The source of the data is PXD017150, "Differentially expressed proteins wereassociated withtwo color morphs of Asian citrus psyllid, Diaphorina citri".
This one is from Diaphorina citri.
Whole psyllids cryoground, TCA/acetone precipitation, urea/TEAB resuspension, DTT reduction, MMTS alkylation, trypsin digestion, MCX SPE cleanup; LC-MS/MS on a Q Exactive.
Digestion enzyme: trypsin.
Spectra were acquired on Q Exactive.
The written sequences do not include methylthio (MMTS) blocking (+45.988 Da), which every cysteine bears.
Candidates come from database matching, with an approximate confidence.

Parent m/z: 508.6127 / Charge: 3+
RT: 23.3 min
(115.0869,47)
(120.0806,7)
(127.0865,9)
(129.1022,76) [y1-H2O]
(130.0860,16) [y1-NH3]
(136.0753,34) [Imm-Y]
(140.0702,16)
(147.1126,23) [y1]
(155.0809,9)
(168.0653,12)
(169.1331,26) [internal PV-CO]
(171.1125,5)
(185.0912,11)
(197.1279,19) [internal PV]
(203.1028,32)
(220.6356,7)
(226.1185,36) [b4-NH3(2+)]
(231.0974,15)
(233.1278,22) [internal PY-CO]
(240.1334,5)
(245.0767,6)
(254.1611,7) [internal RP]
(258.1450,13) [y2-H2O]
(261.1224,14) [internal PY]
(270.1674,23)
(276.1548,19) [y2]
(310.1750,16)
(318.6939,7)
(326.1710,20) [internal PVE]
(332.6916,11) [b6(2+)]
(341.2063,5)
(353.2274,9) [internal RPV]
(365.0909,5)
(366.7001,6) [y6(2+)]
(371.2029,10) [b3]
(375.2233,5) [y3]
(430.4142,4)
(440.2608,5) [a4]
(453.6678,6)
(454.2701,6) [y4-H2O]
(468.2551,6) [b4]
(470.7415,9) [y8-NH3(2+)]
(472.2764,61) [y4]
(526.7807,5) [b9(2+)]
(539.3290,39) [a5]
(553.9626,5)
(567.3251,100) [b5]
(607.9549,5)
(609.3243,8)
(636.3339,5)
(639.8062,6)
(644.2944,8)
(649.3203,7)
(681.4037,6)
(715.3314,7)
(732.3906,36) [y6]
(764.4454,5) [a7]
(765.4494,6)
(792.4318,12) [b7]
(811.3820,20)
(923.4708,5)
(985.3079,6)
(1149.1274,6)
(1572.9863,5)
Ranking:
1) VDRPVPQPYPVEK: 0.99
Chemical formula: C70H110N18O20
Precursor mass error: +1.2 ppm
Share of listed intensity explained: 65%
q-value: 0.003
Observed mass: 1522.816 Da
Termini: one end was not made by the enzyme